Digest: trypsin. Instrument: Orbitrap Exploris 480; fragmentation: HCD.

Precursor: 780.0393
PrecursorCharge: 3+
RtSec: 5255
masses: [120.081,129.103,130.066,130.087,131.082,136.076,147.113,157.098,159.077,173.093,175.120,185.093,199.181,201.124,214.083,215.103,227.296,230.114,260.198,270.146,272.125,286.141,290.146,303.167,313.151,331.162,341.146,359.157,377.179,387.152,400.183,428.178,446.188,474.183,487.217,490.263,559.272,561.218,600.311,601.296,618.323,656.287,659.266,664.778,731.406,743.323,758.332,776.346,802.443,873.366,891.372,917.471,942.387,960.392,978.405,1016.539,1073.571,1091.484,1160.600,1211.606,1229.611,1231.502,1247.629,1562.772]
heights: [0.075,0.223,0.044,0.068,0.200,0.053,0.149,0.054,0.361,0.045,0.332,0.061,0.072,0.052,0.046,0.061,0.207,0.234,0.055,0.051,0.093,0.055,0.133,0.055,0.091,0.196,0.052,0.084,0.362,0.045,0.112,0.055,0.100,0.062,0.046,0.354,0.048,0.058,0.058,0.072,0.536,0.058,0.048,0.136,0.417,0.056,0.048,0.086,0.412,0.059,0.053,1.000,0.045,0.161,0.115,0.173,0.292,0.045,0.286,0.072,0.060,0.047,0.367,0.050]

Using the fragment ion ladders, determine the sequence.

For precursor m/z 780.0393 and charge 3+: neutral mass 2337.096 Da.

From a start of water plus a proton (19.018), the y ions read from the C-terminal end:
y1 175.120: +156.102 = R
y2 290.146: +115.026 = D
y3 377.179: +87.033 = S
y4 490.263: +113.084 = L/I
y5 618.323: +128.060 = Q
y6 731.406: +113.083 = L/I
y7 802.443: +71.037 = A
y8 917.471: +115.028 = D
y9 1016.539: +99.068 = V
y10 1073.571: +57.032 = G
y11 1160.600: +87.029 = S
y12 1247.629: +87.029 = S
y(n) 1562.772: +315.143 = a gap (residues unknown)
Step from the last y ion to MH+: 775.33 = a gap (residues unknown)

For the b series, read from the N-terminus and start from a proton (1.007):
b2 159.077: +158.070 = maybe A + S, or G + T; order not shown
b3 230.114: +71.037 = A
b4 331.162: +101.048 = T
b(n) 776.346: +445.184 = a gap (residues unknown)
b(n) 891.372: +115.026 = D
b(n) 978.405: +87.033 = S
b(n) 1091.484: +113.079 = L/I

Reading, N- to C-terminus: <gap 158.070>AT<gap 445.184>DSLSSGVDALQLSDR (unresolved stretches are given as masses). Mass does not tell L from I, so L stands for either.

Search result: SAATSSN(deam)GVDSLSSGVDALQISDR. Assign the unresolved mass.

Gap 158.070 -> SA (158.069)
Gap 445.184 -> SSN(deam)GV (445.181)
Total: 2337.093 Da calculated, 2337.096 Da from the precursor.

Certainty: good
What each peak is: 175.120 [y1 +R] | 290.146 [y2 +D] | 377.179 [y3 +S] | 490.263 [y4 +I] | 618.323 [y5 +Q] | 731.406 [y6 +L] | 802.443 [y7 +A] | 917.471 [y8 +D] | 1016.539 [y9 +V] | 1073.571 [y10 +G] | 1160.600 [y11 +S] | 1247.629 [y12 +S] | 1562.772 [y15 +DSL] | 159.077 [b2 +SA] | 230.114 [b3 +A] | 331.162 [b4 +T] | 776.346 [b9] | 891.372 [b10 +D] | 978.405 [b11 +S] | 1091.484 [b12 +L] | 600.311 [y5-H2O] | 601.296 [y5-NH3] | 1229.611 [y12-H2O] | 313.151 [b4-H2O] | 400.183 [b5-H2O] | 487.217 [b6-H2O] | 659.266 [b8-H2O] | 758.332 [b9-H2O] | 873.366 [b10-H2O] | 960.392 [b11-H2O] | 131.082 [a2] | 303.167 [a4] | 129.103 [internal GV-CO] | 157.098 [internal GV] | 173.093 [internal AT] | 201.124 [internal SL] | 215.103 [internal VD] | 272.125 [internal N(deam)GV] | 286.141 [internal VDA] | 359.157 [internal SN(deam)GV] | 387.152 [internal N(deam)GVD]